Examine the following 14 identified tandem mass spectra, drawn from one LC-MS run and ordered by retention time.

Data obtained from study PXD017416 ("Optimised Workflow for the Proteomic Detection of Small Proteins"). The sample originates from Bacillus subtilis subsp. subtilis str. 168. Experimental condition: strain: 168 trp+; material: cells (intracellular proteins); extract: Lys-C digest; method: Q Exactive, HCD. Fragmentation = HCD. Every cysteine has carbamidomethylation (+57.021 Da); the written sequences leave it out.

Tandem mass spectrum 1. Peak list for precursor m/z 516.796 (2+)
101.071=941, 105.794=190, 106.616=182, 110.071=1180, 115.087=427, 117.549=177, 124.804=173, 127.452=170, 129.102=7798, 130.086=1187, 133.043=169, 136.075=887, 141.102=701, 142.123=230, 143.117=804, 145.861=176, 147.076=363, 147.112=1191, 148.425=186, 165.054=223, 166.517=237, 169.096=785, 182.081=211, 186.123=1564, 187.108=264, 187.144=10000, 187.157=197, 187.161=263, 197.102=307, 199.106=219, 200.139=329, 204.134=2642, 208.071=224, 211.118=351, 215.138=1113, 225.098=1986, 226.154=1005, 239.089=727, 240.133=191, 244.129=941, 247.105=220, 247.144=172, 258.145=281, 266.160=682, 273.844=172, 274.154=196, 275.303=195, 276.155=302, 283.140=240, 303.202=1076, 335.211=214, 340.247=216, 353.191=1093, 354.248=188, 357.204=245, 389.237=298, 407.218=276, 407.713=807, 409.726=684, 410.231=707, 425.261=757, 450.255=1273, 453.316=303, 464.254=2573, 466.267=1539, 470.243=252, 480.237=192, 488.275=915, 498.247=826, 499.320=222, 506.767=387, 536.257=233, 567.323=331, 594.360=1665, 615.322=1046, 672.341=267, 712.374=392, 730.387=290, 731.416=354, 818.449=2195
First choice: TISHKYVGK
Confidence in the match: 99%
Theoretical neutral mass: 1031.5764 Da
Intensity explained: 63%
Specificity: one end was not made by the enzyme
Peak annotations: immonium H at 110.07; y1-H2O at 129.10; y1-NH3 at 130.09; immonium Y at 136.08; y1 at 147.11; y2-H2O at 186.12; y2-NH3 at 187.11; a2 at 187.14; int(SH-CO) at 197.10; y2 at 204.13; b2 at 215.14; int(SH) at 225.10; int(HK) at 266.16; y3 at 303.20; int(SHK) at 353.19; y7++ at 409.73; y7++ isotope at 410.23; y4 at 466.27; b5 at 567.32; y5 at 594.36; b6-H2O at 712.37; b6 at 730.39; y6 at 731.42; y7 at 818.45

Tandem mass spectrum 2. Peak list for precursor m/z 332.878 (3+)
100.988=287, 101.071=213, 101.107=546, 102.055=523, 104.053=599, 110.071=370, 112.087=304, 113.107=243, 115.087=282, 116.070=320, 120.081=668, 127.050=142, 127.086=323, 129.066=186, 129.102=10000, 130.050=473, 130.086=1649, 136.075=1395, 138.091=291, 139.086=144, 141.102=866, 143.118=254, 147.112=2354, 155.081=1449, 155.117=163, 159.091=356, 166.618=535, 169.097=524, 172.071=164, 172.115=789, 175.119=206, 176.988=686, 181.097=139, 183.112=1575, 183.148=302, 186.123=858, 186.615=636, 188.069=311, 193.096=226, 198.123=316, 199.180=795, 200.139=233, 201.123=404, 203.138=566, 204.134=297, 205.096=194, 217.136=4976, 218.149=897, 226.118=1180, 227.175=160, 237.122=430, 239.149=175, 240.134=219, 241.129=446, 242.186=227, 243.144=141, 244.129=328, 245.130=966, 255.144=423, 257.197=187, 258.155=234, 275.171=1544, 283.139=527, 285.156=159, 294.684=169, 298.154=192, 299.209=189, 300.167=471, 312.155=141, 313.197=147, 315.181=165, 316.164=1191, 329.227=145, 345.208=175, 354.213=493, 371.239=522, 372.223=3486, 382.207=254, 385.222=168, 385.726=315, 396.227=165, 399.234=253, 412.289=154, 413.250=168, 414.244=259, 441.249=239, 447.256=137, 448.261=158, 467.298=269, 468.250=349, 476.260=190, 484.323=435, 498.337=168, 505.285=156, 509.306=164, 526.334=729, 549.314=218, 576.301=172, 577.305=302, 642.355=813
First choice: LIKGNVPGAK
Confidence in the match: 99%
Theoretical neutral mass: 995.6128 Da
Intensity explained: 46%
Specificity: one end was not made by the enzyme
Peak annotations: immonium K at 101.11; y1-H2O at 129.10; y1-NH3 at 130.09; y3++ at 138.09; y1 at 147.11; y4++ at 186.62; a2 at 199.18; y2-H2O at 200.14; y2-NH3 at 201.12; y2 at 218.15; int(PGA) at 226.12; b2 at 227.18; y3 at 275.17; int(IKG) at 299.21; int(KGN) at 300.17; y4-H2O at 354.21; y4 at 372.22; y8++ at 385.73; int(KGNV) at 399.23; b4 at 412.29; int(IKGN) at 413.25; a5 at 498.34; b5-NH3 at 509.31; b5 at 526.33; y7 at 642.36

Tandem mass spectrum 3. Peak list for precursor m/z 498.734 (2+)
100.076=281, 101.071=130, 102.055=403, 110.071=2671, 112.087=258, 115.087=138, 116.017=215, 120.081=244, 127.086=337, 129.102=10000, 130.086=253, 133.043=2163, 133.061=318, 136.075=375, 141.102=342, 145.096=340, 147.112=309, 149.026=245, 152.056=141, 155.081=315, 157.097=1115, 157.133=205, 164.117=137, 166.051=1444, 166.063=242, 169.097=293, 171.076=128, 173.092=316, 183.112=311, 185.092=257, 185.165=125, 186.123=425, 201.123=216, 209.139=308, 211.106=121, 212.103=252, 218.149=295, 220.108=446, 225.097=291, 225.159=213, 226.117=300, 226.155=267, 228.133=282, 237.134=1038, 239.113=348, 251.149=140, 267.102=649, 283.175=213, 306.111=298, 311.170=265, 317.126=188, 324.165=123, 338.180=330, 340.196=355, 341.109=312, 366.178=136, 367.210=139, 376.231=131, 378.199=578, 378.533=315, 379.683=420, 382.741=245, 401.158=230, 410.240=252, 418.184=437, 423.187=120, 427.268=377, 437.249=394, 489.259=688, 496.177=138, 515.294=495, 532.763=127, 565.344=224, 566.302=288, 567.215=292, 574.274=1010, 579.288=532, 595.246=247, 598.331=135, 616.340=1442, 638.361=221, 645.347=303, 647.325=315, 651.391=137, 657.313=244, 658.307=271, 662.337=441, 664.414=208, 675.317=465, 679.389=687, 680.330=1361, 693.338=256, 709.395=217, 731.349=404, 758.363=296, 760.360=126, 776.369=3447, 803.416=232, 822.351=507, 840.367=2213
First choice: GVCTRVGTM(+15.99)
Confidence in the match: 99%
Theoretical neutral mass: 995.4528 Da
Intensity explained: 53%
Specificity: one end was not made by the enzyme
Peak annotations: y1-CH4SO at 102.06; immonium R-NH3 at 112.09; a2 at 129.10; immonium C(cam) at 133.04; b2 at 157.10; y1 at 166.05; y2 at 267.10; y3-H2O at 306.11; b3 at 317.13; int(CTR) at 418.18; y4 at 423.19; y5-CH4SO at 515.29; b5 at 574.27; y5 at 579.29; y6-CH4SO at 616.34; y6-H2O at 662.34; y6 at 680.33; y7-CH4SO at 776.37; y7-H2O at 822.35; y7 at 840.37

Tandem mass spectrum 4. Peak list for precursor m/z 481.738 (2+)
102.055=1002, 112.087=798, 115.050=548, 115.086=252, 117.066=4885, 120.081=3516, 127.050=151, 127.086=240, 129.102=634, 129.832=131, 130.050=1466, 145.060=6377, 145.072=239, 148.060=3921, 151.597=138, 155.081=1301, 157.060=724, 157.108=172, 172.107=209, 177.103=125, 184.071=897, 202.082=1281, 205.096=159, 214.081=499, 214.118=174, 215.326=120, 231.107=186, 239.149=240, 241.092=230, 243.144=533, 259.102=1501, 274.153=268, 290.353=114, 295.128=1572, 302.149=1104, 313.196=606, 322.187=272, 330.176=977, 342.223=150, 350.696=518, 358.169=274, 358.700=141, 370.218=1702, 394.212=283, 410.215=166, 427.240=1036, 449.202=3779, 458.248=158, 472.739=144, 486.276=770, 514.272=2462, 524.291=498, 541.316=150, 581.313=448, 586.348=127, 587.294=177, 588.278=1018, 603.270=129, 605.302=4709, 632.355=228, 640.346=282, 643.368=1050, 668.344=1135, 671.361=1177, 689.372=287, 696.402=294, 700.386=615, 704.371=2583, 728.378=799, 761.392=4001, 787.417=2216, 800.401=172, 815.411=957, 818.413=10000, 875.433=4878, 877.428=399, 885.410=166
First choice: SGGGVRPGFE
Confidence in the match: 99%
Theoretical neutral mass: 961.4617 Da
Intensity explained: 84%
Specificity: one end was not made by the enzyme
Peak annotations: immonium E at 102.06; immonium R-NH3 at 112.09; int(GG) at 115.05; a2 at 117.07; immonium F at 120.08; b2-H2O at 127.05; int(PG-CO) at 127.09; y1-H2O at 130.05; b2 at 145.06; y1 at 148.06; int(PG) at 155.08; int(GF-CO) at 177.10; b3-H2O at 184.07; b3 at 202.08; int(GF) at 205.10; int(GGV) at 214.12; a4 at 231.11; b4-H2O at 241.09; b4 at 259.10; y2 at 295.13; int(PGF) at 302.15; int(GVR) at 313.20; a5 at 330.18; b5 at 358.17; int(GGVR) at 370.22; y4 at 449.20; int(RPGF) at 458.25; a6 at 486.28; b6 at 514.27; y5-H2O at 587.29; y5-NH3 at 588.28; y5 at 605.30; b8 at 668.34; y6 at 704.37; y7 at 761.39; a9 at 787.42; y8-H2O at 800.40; b9 at 815.41; y8 at 818.41; y9 at 875.43

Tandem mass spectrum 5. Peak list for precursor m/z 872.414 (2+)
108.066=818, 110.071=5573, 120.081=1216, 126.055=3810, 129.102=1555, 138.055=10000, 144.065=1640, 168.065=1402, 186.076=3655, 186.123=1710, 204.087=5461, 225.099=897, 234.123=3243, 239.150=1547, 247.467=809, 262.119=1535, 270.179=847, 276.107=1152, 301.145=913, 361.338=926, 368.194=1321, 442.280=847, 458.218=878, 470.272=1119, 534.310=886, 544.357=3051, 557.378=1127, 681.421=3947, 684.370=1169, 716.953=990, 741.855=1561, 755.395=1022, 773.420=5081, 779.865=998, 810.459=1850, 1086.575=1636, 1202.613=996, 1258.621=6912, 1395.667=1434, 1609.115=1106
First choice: NFSHGDFEEHGARIK
Confidence in the match: 99%
Theoretical neutral mass: 1742.8125 Da
Intensity explained: 39%
Specificity: one end was not made by the enzyme
Peak annotations: immonium H at 110.07; immonium F at 120.08; y1-H2O at 129.10; a2 at 234.12; b2 at 262.12; y5 at 544.36; y6 at 681.42; y13++ at 741.86; y7 at 810.46; y9 at 1086.58; y11 at 1258.62; y12 at 1395.67

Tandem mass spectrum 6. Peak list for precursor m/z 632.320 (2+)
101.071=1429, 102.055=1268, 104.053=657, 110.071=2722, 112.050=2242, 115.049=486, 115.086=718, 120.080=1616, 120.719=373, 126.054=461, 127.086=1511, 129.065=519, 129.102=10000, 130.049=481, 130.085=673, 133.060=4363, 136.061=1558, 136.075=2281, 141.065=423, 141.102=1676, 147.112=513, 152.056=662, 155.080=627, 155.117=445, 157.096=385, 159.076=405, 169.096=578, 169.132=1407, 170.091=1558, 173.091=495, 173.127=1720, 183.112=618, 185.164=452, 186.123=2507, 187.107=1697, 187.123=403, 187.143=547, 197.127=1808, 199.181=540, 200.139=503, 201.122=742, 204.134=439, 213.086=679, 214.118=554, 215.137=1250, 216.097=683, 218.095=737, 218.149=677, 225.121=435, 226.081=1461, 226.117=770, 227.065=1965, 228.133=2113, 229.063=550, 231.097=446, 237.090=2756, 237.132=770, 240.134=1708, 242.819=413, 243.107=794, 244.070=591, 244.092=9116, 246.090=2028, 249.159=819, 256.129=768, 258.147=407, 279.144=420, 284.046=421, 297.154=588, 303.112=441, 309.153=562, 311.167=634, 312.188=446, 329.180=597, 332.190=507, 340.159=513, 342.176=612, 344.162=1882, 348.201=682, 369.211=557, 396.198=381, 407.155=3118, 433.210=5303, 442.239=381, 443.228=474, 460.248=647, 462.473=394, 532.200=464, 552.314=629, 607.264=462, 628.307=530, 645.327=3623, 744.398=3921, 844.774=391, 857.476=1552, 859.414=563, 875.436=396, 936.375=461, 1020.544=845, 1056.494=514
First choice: DQYIVGQQNAK
Confidence in the match: 99%
Theoretical neutral mass: 1262.6255 Da
Intensity explained: 38%
Specificity: one end was not made by the enzyme
Peak annotations: immonium Q at 101.07; y1-H2O at 129.10; y1-NH3 at 130.09; immonium Y at 136.08; y1 at 147.11; y2-H2O at 200.14; y2-NH3 at 201.12; a2 at 216.10; y2 at 218.15; b2-H2O at 226.08; b2-NH3 at 227.07; b2 at 244.09; y3 at 332.19; b3 at 407.16; y4-H2O at 442.24; y4-NH3 at 443.23; y4 at 460.25; y6-NH3 at 628.31; y6 at 645.33; y7 at 744.40; y8 at 857.48; y9 at 1020.54

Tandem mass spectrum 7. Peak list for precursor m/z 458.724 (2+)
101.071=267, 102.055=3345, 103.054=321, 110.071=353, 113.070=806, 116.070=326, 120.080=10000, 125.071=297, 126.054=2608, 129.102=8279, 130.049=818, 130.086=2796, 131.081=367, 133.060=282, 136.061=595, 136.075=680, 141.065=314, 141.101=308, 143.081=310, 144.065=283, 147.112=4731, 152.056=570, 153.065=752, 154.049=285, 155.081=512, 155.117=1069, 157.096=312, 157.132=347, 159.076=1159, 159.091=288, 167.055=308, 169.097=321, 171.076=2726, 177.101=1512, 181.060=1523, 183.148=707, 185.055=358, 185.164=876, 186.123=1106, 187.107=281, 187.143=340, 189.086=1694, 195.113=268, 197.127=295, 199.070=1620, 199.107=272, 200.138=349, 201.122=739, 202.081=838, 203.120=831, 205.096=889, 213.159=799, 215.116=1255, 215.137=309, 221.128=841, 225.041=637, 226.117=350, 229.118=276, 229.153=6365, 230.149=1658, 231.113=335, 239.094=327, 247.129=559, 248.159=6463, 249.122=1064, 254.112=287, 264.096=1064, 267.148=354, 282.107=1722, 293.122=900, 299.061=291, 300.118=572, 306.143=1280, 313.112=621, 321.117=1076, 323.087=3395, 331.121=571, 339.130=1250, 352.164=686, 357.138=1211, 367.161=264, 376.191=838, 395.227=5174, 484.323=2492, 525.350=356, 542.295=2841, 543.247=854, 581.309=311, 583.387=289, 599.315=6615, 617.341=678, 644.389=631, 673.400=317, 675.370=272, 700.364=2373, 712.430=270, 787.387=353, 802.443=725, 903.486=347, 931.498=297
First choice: ESTGFFTK
Confidence in the match: 99%
Theoretical neutral mass: 915.4338 Da
Intensity explained: 55%
Specificity: one end was not made by the enzyme
Peak annotations: a1 at 102.06; immonium F at 120.08; y1-H2O at 129.10; y1-NH3 at 130.09; int(TG-CO) at 131.08; int(TG-H2O) at 141.07; y1 at 147.11; int(TG) at 159.08; int(GF-CO) at 177.10; a2 at 189.09; b2-H2O at 199.07; int(GF) at 205.10; int(FT-CO) at 221.13; y2-H2O at 230.15; int(FT-H2O) at 231.11; y2 at 248.16; int(FT) at 249.12; b3-H2O at 300.12; int(TGF) at 306.14; int(GFF) at 352.16; b4-H2O at 357.14; y3 at 395.23; y4 at 542.30; y5-H2O at 581.31; y5 at 599.32; y6 at 700.36; y7 at 787.39

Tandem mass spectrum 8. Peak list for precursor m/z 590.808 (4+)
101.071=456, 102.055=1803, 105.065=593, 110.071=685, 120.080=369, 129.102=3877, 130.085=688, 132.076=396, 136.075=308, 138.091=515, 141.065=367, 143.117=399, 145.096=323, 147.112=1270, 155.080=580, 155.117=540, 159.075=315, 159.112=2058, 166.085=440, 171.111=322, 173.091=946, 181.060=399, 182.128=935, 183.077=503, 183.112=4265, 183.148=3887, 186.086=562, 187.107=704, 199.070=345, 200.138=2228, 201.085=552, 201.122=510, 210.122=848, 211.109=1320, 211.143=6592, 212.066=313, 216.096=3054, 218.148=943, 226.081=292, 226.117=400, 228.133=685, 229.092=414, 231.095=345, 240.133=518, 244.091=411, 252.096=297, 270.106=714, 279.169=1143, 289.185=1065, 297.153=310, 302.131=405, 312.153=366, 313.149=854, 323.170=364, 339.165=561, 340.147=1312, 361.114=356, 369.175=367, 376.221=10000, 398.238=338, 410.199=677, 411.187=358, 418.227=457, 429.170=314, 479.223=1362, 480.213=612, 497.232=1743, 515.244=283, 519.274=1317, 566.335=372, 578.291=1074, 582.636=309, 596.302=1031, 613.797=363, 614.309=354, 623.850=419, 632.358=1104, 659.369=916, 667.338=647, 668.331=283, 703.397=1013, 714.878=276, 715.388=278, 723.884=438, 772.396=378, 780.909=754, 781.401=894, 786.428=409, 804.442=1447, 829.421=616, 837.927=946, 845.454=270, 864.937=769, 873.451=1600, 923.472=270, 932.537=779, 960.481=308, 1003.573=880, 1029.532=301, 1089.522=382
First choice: QVEASVANNEADKAKTALTEAAK picked at isotope +1
Confidence in the match: 99%
Theoretical neutral mass: 2358.2027 Da
Intensity explained: 42%
Peak annotations: a1 at 101.07; immonium E at 102.06; y1-H2O at 129.10; y1-NH3 at 130.09; y3++ at 145.10; y1 at 147.11; a2 at 200.14; y2-NH3 at 201.12; b2-H2O at 210.12; b2-NH3 at 211.11; y2 at 218.15; b2 at 228.13; y3 at 289.19; int(TEA) at 302.13; b3-H2O at 339.17; b3-NH3 at 340.15; b4-H2O at 410.20; b4-NH3 at 411.19; y4 at 418.23; int(ANNE) at 429.17; b5-H2O at 497.23; b5 at 515.24; y5 at 519.27; y11++ at 566.34; y17+++ at 582.64; b6-H2O at 596.30; b6 at 614.31; y12++ at 623.85; y6 at 632.36; y13++ at 659.37; b7-H2O at 667.34; y7 at 703.40; y14-H2O++ at 714.88; y14++ at 723.88; y15-NH3++ at 772.40; y15++ at 780.91; y8-H2O at 786.43; y8 at 804.44; y16-NH3++ at 829.42; y16++ at 837.93; y17-NH3++ at 864.94; y17++ at 873.45; y9 at 932.54; y10 at 1003.57

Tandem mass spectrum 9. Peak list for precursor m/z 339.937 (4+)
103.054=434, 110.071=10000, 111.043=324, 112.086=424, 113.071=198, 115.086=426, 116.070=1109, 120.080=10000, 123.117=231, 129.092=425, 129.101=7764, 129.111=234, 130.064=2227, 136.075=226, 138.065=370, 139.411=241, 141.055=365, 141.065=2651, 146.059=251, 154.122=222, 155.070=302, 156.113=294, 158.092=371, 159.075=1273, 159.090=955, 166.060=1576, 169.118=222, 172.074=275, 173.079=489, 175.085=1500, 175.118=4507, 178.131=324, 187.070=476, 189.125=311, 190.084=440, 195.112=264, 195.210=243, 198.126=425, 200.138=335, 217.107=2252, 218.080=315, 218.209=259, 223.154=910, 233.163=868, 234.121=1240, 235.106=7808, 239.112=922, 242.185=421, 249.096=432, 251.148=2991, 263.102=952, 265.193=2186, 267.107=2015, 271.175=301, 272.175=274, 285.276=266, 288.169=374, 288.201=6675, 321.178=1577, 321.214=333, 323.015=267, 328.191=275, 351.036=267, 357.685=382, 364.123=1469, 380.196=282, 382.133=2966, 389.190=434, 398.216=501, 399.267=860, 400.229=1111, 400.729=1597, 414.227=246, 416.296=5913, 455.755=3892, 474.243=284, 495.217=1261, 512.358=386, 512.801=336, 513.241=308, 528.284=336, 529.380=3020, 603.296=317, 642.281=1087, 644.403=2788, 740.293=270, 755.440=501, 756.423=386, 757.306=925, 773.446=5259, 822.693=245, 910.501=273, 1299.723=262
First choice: ADFLHEDLKIR
Confidence in the match: 99%
Theoretical neutral mass: 1355.7197 Da
Intensity explained: 66%
Specificity: one end was not made by the enzyme
Peak annotations: immonium H at 110.07; immonium R-NH3 at 112.09; immonium F at 120.08; immonium R at 129.11; y1-NH3 at 158.09; a2 at 159.08; y1 at 175.12; b2 at 187.07; y3-NH3++ at 200.14; int(LH-CO) at 223.15; int(DF-CO) at 235.11; int(HE-CO) at 239.11; int(LK) at 242.19; int(HE-H2O) at 249.10; int(LH) at 251.15; int(DF) at 263.10; y4++ at 265.19; int(HE) at 267.11; y2-NH3 at 271.18; y2 at 288.20; int(HED-H2O) at 364.12; int(HED) at 382.13; int(FLH) at 398.22; y3-NH3 at 399.27; y3 at 416.30; y7++ at 455.76; int(LHED) at 495.22; int(DFLH) at 513.24; y4 at 529.38; y5 at 644.40; y6-H2O at 755.44; y6-NH3 at 756.42; y6 at 773.45; y7 at 910.50

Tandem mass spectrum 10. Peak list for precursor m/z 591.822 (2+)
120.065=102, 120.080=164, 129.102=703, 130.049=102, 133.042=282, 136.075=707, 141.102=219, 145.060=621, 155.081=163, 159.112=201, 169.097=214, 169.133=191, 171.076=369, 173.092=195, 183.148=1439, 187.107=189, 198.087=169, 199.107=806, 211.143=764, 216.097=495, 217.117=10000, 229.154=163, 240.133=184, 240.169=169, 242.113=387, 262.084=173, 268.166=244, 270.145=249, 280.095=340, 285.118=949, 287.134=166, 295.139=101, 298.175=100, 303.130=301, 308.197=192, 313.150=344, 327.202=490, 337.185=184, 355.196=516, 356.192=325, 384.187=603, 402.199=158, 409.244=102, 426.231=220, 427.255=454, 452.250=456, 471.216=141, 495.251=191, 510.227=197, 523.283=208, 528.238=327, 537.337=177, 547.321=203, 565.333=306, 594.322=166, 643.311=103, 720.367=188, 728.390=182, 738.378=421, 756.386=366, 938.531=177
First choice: SGASVSGPIPLPT
Confidence in the match: 99%
Theoretical neutral mass: 1181.6292 Da
Intensity explained: 71%
Specificity: one end was not made by the enzyme
Peak annotations: y1 at 120.07; b2 at 145.06; int(GP) at 155.08; int(SV-CO) at 159.11; int(SV-H2O) at 169.10; int(PI-CO) at 183.15; int(SV) at 187.11; b3-H2O at 198.09; y2-H2O at 199.11; int(PI) at 211.14; b3 at 216.10; y2 at 217.12; int(SGP) at 242.11; int(GPI) at 268.17; b4-H2O at 285.12; b4 at 303.13; int(PIP) at 308.20; int(SGPI) at 355.20; b5-H2O at 384.19; b5 at 402.20; y4-H2O at 409.24; y4 at 427.26; b6-H2O at 471.22; b7-H2O at 528.24; b8 at 643.31; a9 at 728.39; b9-H2O at 738.38; b9 at 756.39

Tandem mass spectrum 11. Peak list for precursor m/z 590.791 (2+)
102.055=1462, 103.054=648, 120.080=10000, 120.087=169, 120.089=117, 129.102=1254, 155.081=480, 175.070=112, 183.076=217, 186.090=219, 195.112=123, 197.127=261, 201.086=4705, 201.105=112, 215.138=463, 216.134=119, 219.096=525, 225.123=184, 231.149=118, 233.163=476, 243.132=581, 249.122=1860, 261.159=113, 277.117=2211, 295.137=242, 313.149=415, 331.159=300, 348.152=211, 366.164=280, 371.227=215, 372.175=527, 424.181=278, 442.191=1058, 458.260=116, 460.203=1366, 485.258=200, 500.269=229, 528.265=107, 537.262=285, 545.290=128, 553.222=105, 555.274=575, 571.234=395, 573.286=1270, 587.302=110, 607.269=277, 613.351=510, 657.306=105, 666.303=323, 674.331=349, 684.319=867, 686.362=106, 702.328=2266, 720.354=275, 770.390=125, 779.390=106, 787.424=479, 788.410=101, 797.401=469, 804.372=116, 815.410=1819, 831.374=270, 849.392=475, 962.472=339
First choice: DSKEIEIFEA
Confidence in the match: 99%
Theoretical neutral mass: 1179.5659 Da
Intensity explained: 81%
Specificity: one end was not made by the enzyme
Peak annotations: immonium E at 102.06; immonium F at 120.08; a2 at 175.07; y2-H2O at 201.09; int(EI-CO) at 215.14; int(SK) at 216.13; y2 at 219.10; int(EI-H2O) at 225.12; int(IF-CO) at 233.16; int(EI) at 243.13; int(FE-CO) at 249.12; int(IF) at 261.16; int(FE) at 277.12; b3-H2O at 313.15; b3 at 331.16; y3-H2O at 348.15; y3 at 366.16; int(KEI) at 371.23; int(EIE) at 372.18; b4-H2O at 442.19; int(SKEI) at 458.26; b4 at 460.20; int(EIEI) at 485.26; int(KEIE) at 500.27; b9-H2O++ at 537.26; a5 at 545.29; b5-H2O at 555.27; b5 at 573.29; a6 at 674.33; b6-H2O at 684.32; b6 at 702.33; b7-H2O at 797.40; b7 at 815.41; b8 at 962.47

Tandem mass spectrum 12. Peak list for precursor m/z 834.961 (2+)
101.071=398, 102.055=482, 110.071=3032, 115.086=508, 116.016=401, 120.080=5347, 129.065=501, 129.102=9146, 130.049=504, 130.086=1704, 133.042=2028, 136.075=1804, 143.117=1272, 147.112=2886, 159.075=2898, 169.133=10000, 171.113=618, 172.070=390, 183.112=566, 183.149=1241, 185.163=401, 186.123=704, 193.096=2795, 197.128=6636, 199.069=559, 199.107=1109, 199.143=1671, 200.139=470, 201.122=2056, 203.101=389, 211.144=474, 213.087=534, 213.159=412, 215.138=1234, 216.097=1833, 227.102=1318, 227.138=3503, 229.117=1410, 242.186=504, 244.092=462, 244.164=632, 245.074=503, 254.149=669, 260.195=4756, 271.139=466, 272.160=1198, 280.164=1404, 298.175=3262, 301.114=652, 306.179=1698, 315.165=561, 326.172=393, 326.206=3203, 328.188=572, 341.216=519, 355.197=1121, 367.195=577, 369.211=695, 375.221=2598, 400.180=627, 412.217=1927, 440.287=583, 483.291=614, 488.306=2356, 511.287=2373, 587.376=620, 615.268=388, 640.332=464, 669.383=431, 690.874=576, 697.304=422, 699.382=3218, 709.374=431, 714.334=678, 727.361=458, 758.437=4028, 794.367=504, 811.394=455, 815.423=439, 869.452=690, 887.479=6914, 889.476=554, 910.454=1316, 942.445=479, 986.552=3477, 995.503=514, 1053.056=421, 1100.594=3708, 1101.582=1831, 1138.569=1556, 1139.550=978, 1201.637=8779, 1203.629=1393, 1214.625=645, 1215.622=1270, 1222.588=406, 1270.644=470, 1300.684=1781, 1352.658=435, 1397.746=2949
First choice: TGLPVTNVEGNVIDLK
Confidence in the match: 99%
Theoretical neutral mass: 1667.9094 Da
Intensity explained: 47%
Specificity: one end was not made by the enzyme
Peak annotations: immonium E at 102.06; y1-H2O at 129.10; y1-NH3 at 130.09; y1 at 147.11; b2 at 159.08; y2-H2O at 242.19; a3 at 244.16; b3-H2O at 254.15; y2 at 260.20; int(GNV) at 271.14; b3 at 272.16; int(PVT-H2O) at 280.16; int(PVT) at 298.18; int(EGN) at 301.11; int(VTN) at 315.17; a4 at 341.22; b4 at 369.21; y3 at 375.22; int(NVEG) at 400.18; int(PVTN) at 412.22; y4 at 488.31; int(PVTNV) at 511.29; y5 at 587.38; y13-NH3++ at 690.87; y13++ at 699.38; y7 at 758.44; y8 at 887.48; y9 at 986.55; y10 at 1100.59; y11 at 1201.64; y13 at 1397.75

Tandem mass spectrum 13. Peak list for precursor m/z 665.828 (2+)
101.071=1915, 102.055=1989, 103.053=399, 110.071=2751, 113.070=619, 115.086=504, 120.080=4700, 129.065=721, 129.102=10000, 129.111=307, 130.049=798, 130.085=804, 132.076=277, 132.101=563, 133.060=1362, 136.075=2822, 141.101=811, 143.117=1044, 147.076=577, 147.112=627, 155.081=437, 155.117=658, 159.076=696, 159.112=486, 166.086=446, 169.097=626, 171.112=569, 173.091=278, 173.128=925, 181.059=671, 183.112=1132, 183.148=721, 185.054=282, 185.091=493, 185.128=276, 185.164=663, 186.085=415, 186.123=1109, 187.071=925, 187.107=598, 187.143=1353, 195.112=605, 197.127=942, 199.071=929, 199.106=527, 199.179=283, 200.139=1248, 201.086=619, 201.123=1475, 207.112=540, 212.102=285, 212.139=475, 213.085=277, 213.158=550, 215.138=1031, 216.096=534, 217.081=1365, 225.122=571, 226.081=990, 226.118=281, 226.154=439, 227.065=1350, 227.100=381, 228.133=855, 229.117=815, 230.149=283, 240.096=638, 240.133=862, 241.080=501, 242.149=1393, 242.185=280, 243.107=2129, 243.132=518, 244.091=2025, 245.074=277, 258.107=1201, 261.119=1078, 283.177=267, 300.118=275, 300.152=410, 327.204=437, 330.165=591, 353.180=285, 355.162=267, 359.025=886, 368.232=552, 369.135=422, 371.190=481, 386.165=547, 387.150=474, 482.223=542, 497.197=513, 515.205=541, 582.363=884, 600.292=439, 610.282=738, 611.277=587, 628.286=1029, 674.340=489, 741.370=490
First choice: EGAEQIISEIQN
Confidence in the match: 99%
Theoretical neutral mass: 1329.6412 Da
Intensity explained: 21%
Specificity: one end was not made by the enzyme
Peak annotations: immonium Q at 101.07; a1 at 102.06; y1 at 133.06; a2 at 159.08; b2 at 187.07; b3-H2O at 240.10; y2-H2O at 243.11; y2-NH3 at 244.09; b3 at 258.11; y2 at 261.12; b4-H2O at 369.14; b4 at 387.15; b5-H2O at 497.20; b5 at 515.21; a6 at 600.29; b6-H2O at 610.28; b6 at 628.29; b7 at 741.37

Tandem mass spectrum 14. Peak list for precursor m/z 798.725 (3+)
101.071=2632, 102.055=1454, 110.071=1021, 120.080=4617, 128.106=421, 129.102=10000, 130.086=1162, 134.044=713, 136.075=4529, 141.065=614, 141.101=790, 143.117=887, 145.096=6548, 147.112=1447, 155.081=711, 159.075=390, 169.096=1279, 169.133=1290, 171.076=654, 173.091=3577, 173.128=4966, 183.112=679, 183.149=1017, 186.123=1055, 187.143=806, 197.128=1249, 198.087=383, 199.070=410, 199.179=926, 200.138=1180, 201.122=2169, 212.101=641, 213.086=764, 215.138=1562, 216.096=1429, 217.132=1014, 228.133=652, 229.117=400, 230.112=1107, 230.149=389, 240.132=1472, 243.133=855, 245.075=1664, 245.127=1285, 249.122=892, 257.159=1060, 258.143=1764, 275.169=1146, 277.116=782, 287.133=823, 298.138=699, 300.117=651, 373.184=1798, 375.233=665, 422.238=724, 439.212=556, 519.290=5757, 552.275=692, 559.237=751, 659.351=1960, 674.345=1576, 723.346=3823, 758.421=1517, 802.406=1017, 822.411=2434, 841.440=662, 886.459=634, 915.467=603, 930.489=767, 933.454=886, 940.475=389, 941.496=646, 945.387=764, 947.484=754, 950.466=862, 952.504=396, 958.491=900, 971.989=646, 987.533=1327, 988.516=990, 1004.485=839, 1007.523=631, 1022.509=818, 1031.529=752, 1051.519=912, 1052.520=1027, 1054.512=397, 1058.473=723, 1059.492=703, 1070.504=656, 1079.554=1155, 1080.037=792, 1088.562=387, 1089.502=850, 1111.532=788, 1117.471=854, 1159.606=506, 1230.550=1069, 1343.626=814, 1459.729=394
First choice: TANTDEEARELLTQVGM(+15.99)PFQK
Confidence in the match: 99%
Theoretical neutral mass: 2393.1533 Da
Intensity explained: 48%
Specificity: one end was not made by the enzyme
Peak annotations: immonium Q at 101.07; immonium E at 102.06; immonium F at 120.08; y1-H2O at 129.10; y1-NH3 at 130.09; a2 at 145.10; y1 at 147.11; b2-H2O at 155.08; b2 at 173.09; y2-H2O at 257.16; y2-NH3 at 258.14; y2 at 275.17; b3 at 287.13; int(PFQ) at 373.18; y3 at 422.24; y4 at 519.29; b10++ at 559.24; y6-CH4SO at 659.35; y6 at 723.35; y7 at 822.41; y8-NH3 at 933.45; y8 at 950.47; y18-CH4SO++ at 1022.51; y9 at 1051.52; y9 isotope at 1052.52; y18++ at 1054.51; y19++ at 1111.53; b10 at 1117.47; b11 at 1230.55; b12 at 1343.63